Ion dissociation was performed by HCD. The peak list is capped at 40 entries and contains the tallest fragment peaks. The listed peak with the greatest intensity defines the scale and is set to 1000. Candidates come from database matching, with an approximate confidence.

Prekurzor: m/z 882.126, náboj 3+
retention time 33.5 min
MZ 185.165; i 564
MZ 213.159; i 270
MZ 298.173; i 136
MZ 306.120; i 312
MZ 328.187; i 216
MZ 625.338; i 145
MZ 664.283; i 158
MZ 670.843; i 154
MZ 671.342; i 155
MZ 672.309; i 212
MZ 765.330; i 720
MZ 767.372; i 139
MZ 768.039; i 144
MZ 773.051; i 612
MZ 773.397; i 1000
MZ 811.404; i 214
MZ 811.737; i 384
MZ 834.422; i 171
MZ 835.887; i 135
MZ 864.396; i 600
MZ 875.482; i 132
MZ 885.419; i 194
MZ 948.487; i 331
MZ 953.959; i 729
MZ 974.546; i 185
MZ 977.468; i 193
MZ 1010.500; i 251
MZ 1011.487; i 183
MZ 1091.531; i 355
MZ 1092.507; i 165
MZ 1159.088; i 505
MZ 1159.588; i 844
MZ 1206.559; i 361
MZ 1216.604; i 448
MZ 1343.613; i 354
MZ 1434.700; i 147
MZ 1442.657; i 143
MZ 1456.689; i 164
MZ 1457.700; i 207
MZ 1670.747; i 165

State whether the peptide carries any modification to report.
Yes. The peptide carries the following: carbamidomethylation on C19.

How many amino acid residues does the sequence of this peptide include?
24 amino acid residues.

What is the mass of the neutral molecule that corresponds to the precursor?
With 1.00728 as the proton mass, (m/z − 1.00728) × 3 = 2643.356 Da.

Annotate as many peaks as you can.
[(664.283, "y6"), (765.330, "y7 +T"), (864.396, "y8 +V"), (977.468, "y9 +L"), (1091.531, "y10 +N"), (1206.559, "y11 +D"), (1343.613, "y12 +H"), (672.309, "y12 2+"), (1442.657, "y13 +V"), (835.887, "y15 2+ +EV"), (885.419, "y16 2+ +V"), (953.959, "y17 2+ +H"), (1010.500, "y18 2+ +I"), (1159.088, "y21 2+ +PSL"), (1216.604, "y22 2+ +D"), (811.404, "y22 3+"), (213.159, "b2 +IV"), (328.187, "b3 +D"), (875.482, "b8"), (185.165, "a2"), (298.173, "internal-PSL"), (811.737, "y22 3+ isotope"), (1159.588, "y21 2+ isotope")]

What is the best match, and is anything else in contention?
IVDPSLIHVEVVHDNLVTC[Carbamidomethyl]GNSAR
Reliability: confident, 99%